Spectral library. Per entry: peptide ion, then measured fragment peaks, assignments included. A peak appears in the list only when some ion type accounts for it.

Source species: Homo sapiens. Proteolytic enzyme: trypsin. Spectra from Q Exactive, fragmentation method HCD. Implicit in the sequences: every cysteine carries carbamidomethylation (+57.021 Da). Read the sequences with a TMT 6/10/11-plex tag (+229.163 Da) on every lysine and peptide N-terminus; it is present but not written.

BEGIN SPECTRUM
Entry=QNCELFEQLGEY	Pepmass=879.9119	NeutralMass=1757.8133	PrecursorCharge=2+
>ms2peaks
120.08 390 [imm F]
136.08 112 [imm Y]
159.08 35 [int(GE-CO)]
171.11 79 [int(LG)]
182.08 134 [y1]
187.07 149 [int(GE)]
214.15 29 [int(QL-CO)]
230.17 191 [cleaved tag]
233.17 17 [int(LF-CO)]
240.10 125 [int(EQ-H2O)]
242.15 30 [int(QL)]
249.12 68 [int(FE-CO)]
258.11 85 [int(EQ)]
261.16 24 [int(LF)]
277.12 223 [int(FE)]
290.08 17 [int(CE)]
293.11 148 [y2-H2O]
300.16 75 [int(LGE)]
311.12 19 [y2]
330.23 31 [a1]
358.23 112 [b1]
387.17 19 [int(FEQ-H2O)]
390.20 20 [int(ELF)]
404.12 17 [int(NCE)]
405.18 39 [int(FEQ)]
472.27 89 [b2]
604.31 75 [a3]
632.30 96 [b3]
733.35 188 [a4]
744.31 32 [b4-NH3]
761.34 915 [b4]
846.44 160 [a5]
874.43 999 [b5]
1021.50 315 [b6]
1122.55 75 [a7]
1133.51 22 [b7-NH3]
1150.54 299 [b7]
1278.60 181 [b8]
END SPECTRUM
Reliability: almost certain, 99%

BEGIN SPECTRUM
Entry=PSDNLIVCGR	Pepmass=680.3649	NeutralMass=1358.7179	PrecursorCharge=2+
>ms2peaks
133.04 56 [imm C(cam)]
158.09 76 [y1-NH3]
175.12 282 [y1]
230.17 999 [cleaved tag]
232.14 69 [y2]
375.14 80 [y3-NH3]
392.17 34 [y3]
491.24 30 [y4]
529.28 160 [b3]
643.32 147 [b4]
728.41 83 [a5]
756.41 239 [b5]
831.45 241 [y7]
841.50 31 [a6]
869.49 122 [b6]
968.56 25 [b7]
END SPECTRUM
Reliability: almost certain, 99%

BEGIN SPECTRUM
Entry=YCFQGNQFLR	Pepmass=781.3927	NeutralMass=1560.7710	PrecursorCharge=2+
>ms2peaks
120.08 273 [imm F]
133.04 42 [imm C(cam)]
136.08 85 [imm Y]
158.09 105 [y1-NH3]
175.12 504 [y1]
230.17 999 [cleaved tag]
271.18 86 [y2-NH3]
288.20 47 [y2]
300.13 73 [int(QGN)]
365.24 228 [a1]
393.23 286 [b1]
418.24 42 [y3-NH3]
435.27 52 [y3]
436.16 46 [int(CFQ)]
447.20 54 [int(FQGN)]
525.27 105 [a2]
553.26 329 [b2]
563.32 43 [y4]
672.34 106 [a3]
700.33 206 [b3]
717.36 82 [y6-NH3]
734.39 128 [y6]
772.88 54 [parent-NH3 2+]
800.40 74 [a4]
828.39 211 [b4]
862.45 71 [y7]
885.41 129 [b5]
971.46 54 [a6]
999.45 153 [b6]
1127.51 157 [b7]
END SPECTRUM
Reliability: almost certain, 99%